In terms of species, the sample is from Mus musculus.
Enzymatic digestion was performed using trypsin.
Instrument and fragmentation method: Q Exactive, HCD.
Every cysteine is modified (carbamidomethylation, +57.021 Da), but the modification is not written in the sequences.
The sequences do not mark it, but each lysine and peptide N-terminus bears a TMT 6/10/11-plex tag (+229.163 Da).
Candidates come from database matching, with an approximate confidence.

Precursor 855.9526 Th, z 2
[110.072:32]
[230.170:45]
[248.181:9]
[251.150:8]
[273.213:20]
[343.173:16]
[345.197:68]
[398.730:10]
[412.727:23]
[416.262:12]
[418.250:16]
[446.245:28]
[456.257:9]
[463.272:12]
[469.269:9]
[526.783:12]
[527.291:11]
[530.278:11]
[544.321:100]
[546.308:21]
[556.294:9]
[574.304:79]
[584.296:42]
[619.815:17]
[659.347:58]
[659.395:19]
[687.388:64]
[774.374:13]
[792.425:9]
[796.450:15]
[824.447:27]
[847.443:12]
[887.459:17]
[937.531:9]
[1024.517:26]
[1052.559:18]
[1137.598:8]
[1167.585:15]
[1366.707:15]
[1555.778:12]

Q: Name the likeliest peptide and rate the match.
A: DTQLHLDDALRGQ 0.99

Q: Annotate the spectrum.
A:
544.32,y5
574.30,b3
345.20,b1
687.39,b4
659.35,y6
230.17,cleaved tag
584.30,b8²⁺
110.07,immonium H
446.25,b2
824.45,b5
1024.52,y9
546.31,a3
659.40,a4
1052.56,b7
887.46,y8
619.82,b9²⁺
343.17,y3-NH3
418.25,a2
1366.71,y12
796.45,a5
1167.59,b8
774.37,y7
847.44,precursor-NH3²⁺
526.78,b7²⁺
527.29,y5-NH3
937.53,b6
456.26,y4-NH3
469.27,b6²⁺
556.29,b3-H2O
1137.60,y10
251.15,LH internal